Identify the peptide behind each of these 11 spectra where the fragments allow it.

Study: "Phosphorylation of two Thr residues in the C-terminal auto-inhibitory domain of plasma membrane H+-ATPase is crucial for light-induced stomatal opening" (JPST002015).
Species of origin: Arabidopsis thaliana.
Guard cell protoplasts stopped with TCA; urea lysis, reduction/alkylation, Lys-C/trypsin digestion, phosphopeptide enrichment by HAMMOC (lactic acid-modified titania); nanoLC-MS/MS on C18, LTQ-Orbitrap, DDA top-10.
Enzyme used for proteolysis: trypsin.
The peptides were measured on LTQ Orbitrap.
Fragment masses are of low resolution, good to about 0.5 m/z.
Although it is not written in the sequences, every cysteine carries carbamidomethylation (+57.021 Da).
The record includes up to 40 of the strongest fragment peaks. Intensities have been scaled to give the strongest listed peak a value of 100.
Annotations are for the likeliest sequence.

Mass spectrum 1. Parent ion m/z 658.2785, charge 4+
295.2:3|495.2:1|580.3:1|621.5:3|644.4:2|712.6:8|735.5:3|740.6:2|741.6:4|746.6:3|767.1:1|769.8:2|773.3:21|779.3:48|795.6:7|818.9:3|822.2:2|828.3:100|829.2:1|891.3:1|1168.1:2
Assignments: none
Assignment: not identified

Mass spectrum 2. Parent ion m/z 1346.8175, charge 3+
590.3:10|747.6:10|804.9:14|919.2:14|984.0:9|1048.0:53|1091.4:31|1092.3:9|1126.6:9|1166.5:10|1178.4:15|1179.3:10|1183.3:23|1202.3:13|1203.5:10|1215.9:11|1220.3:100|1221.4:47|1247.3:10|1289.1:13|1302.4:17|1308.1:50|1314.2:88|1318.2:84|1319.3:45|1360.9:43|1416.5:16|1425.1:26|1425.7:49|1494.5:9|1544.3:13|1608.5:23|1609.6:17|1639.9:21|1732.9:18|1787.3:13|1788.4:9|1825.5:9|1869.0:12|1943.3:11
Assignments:
- 590.3: y7+
- 1178.4: y12+
- 747.6: y15++ +EGE
- 1608.5: y16+ +D
- 804.9: y16++
- 919.2: y18++ +DI
- 1048.0: y20++ +EE
- 1183.3: y23++ +N[+0.9840]GV
- 1360.9: y26++ +PEE
- 1425.7: y27++ +E
- 1639.9: y30++ +S[+79.9663]DF
- 1318.2: b11+
- 1544.3: b13+ +PE
- 1215.9: b21++
- 1825.5: b32++
- 1416.5: y27-H2O++
- 1091.4: b10-H3PO4+
- 1220.3: b11-H3PO4+
- 1289.1: b23-H3PO4++
- 1869.0: b35-H3PO4++
- 1732.9: y32++ or b31-H3PO4++
- 1314.2: p-H3PO4+++
- 1092.3: b10-H3PO4+ isotope
- 1179.3: y12+ isotope
- 1221.4: b11-H3PO4+ isotope
- 1319.3: b11+ isotope
- 1609.6: y16+ isotope
Assignment: AEDEEDAS[+79.9663]DFEPEEN[+0.9840]GVEEDIDEGEDDENDNSGGAGK
Probability: 0.80
Other possibilities: AEDEEDAS[+79.9663]DFEPEENGVEEDIDEGEDDEN[+0.9840]DNSGGAGK, 0.05

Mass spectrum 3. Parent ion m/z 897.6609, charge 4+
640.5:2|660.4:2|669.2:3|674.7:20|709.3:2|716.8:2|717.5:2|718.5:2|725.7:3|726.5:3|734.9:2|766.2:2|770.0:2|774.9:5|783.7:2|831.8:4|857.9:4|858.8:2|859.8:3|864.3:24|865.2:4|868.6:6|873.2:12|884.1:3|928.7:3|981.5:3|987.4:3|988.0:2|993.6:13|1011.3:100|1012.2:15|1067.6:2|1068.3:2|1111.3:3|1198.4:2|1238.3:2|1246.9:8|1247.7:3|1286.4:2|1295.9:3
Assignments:
- 1011.3: y16++
- 674.7: y16+++
- 1111.3: y18++ +SL
- 1198.4: y20++ +SS
- 864.3: y22+++ +PP
- 993.6: y26+++
- 734.9: b15-H3PO4++
Assignment: S[+79.9663]TSSS[+79.9663]PPPPPPSSSLPQQEQEQDQQQLPLRR via the M+1 peak
Probability: 0.15
Other possibilities: STSS[+79.9663]S[+79.9663]PPPPPPSSSLPQQEQEQDQQQLPLRR via the M+1 peak, 0.10; STS[+79.9663]SS[+79.9663]PPPPPPSSSLPQQEQEQDQQQLPLRR via the M+1 peak, 0.10; STSSS[+79.9663]PPPPPPS[+79.9663]SSLPQQEQEQDQQQLPLRR via the M+1 peak, 0.05

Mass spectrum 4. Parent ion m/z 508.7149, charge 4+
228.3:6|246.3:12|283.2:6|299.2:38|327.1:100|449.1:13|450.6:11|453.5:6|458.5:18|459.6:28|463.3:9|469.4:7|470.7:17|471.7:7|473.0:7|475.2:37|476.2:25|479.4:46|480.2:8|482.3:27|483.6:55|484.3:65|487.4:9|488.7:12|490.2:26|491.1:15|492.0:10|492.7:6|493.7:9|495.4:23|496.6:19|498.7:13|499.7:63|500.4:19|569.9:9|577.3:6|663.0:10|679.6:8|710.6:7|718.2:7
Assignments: none
Assignment: unidentified

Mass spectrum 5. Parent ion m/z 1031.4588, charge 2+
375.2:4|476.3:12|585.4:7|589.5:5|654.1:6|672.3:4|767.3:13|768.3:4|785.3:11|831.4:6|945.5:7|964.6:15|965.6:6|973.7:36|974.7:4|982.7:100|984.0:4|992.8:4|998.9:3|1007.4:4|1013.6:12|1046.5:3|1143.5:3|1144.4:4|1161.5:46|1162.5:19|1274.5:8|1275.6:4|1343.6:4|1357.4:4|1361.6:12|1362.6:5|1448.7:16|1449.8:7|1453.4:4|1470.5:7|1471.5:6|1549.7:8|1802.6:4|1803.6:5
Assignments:
- 375.2: y3+ +DLK
- 476.3: y4+ +T
- 589.5: y5+ +I
- 831.4: y7+ +EL
- 945.5: y8+ +N
- 1046.5: y9+ +T
- 1161.5: y10+ +D
- 1274.5: y11+ +I
- 1361.6: y12+ +S
- 1448.7: y13+ +S
- 1549.7: y14+ +T
- 1802.6: b16+
- 1143.5: y10-H2O+
- 1144.4: y10-NH3+
- 1343.6: y12-H2O+
- 982.7: p-H3PO4++
- 1162.5: y10+ isotope
- 1275.6: y11+ isotope
- 1362.6: y12+ isotope
- 1449.8: y13+ isotope
- 1803.6: b16+ isotope
Assignment: S[+79.9663]SEETSSIDTNELITDLK
Probability: 0.60
Other possibilities: SS[+79.9663]EETSSIDTNELITDLK, 0.35

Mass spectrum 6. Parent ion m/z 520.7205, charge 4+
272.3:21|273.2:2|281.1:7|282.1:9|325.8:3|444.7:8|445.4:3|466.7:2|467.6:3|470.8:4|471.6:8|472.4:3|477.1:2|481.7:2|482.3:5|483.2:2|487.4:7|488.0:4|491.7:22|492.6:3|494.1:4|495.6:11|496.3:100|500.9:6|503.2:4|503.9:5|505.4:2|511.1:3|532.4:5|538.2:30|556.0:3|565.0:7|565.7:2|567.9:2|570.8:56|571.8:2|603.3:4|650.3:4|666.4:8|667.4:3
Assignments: none
Assignment: none found

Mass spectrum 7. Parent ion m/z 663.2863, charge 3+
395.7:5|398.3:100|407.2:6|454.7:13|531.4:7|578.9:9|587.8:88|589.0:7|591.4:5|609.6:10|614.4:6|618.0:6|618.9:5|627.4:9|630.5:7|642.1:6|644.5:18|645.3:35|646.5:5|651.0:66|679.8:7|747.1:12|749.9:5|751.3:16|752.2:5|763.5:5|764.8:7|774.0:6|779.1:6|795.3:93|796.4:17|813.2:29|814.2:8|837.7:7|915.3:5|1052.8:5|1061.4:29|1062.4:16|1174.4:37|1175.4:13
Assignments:
- 813.2: y8+
- 751.3: b6+
- 1061.4: b8+ +YF
- 1174.4: b9+ +I
- 587.8: b9++
- 679.8: b11++ +PS
- 774.0: b13++ +ST
- 454.7: y9-H2O++
- 578.9: b9-H2O++
- 627.4: b10-H2O++
- 764.8: b13-H2O++
- 752.2: b6+ isotope
- 814.2: y8+ isotope
- 1062.4: b8+ isotope
- 1175.4: b9+ isotope
Assignment: FFTPEEYFIPSSTS[+79.9663]PGT via the M+1 peak
Probability: 0.60
Other possibilities: FFTPEEYFIPSS[+79.9663]TSPGT via the M+1 peak, 0.15; FFTPEEYFIPSST[+79.9663]SPGT via the M+1 peak, 0.05

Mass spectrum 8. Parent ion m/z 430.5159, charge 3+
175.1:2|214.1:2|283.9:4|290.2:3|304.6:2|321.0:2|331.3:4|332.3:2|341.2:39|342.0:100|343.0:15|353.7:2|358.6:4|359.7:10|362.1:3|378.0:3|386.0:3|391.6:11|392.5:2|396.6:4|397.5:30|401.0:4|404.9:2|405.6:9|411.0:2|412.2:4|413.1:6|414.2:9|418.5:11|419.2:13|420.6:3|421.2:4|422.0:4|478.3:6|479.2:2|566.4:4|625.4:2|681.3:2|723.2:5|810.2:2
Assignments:
- 175.1: y1+ +R
- 290.2: y2+ +D
- 419.2: y3+ +E
- 566.4: y4+ +F
- 283.9: y4++
- 681.3: y5+ +D
- 341.2: y5++
- 214.1: b2+ +RG
- 723.2: b6+
- 362.1: b6++
- 625.4: b6-H3PO4+
- 397.5: p-H3PO4+++
Assignment: RGS[+79.9663]LNDFEDR via the M+1 peak
Probability: 0.99
Mods: phosphorylation on S3
Molecular formula: C49H78N17O22P
Cleavages seen: 6 of 9

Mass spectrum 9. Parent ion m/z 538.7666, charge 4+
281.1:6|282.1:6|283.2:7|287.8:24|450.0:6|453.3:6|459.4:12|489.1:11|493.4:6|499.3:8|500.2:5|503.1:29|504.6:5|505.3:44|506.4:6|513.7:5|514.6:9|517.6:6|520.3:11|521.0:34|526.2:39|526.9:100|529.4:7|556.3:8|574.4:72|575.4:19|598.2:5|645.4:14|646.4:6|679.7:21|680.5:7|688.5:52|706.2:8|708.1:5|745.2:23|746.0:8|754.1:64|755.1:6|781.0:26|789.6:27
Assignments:
- 574.4: y6+
- 287.8: y6++
- 645.4: y7+ +A
- 513.7: y10++ +SYM
- 688.5: b11++
- 754.1: b12++ +M
- 503.1: b12+++
- 789.6: b13++ +A
- 526.9: b13+++
- 556.3: y6-H2O+
- 459.4: b11+++ or y5-H2O+
- 575.4: y6+ isotope
- 646.4: y7+ isotope
Assignment: QRKS[+79.9663]PTHIPSYMAPTASAK via the M+1 peak
Probability: 0.55
Other possibilities: QRKSPTHIPS[+79.9663]YMAPTASAK via the M+1 peak, 0.10; QRKSPT[+79.9663]HIPSYMAPTASAK via the M+1 peak, 0.10; QRKSPTHIPSY[+79.9663]MAPTASAK via the M+1 peak, 0.05

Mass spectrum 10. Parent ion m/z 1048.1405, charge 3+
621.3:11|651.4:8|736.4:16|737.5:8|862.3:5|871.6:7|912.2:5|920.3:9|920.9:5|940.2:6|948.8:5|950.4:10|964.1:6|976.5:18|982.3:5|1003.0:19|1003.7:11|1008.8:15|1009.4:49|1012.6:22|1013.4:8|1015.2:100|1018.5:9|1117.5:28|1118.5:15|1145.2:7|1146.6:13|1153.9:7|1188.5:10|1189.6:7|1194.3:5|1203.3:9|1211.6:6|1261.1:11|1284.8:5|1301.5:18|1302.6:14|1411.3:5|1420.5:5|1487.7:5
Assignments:
- 920.3: y19++
- 1012.6: y21++ +AL
Assignment: WMM[+15.9949]KAANN[+0.9840]GPALFGEVDNEKESGGTSGGGGR via the M+1 peak
Probability: 0.20
Other possibilities: WMM[+15.9949]KAAN[+0.9840]NGPALFGEVDNEKESGGTSGGGGR via the M+1 peak, 0.20; WMM[+15.9949]KAANNGPALFGEVDNEKESGGTSGGGGR via the M+2 peak, 0.05; WM[+15.9949]MKAANNGPALFGEVDNEKESGGTSGGGGR via the M+2 peak, 0.05

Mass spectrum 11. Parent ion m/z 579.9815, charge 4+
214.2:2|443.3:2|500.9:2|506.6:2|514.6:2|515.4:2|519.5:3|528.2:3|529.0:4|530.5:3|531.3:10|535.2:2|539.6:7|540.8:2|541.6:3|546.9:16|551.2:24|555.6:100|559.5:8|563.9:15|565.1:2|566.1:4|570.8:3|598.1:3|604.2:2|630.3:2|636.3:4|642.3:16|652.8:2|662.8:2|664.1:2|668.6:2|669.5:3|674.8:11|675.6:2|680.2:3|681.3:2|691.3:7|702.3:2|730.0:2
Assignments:
- 674.8: y17+++
- 531.3: y10-H3PO4++
- 642.3: y17-H3PO4+++
- 555.6: p-H3PO4++++
Assignment: FM[+15.9949]DDHNDHEFVNGEKS[+79.9663]NGK via the M+1 peak
Probability: 0.98
Mods: oxidation on M2 and phosphorylation on S16
Molecular formula: C93H135N28O38PS
Cleavages seen: 1 of 18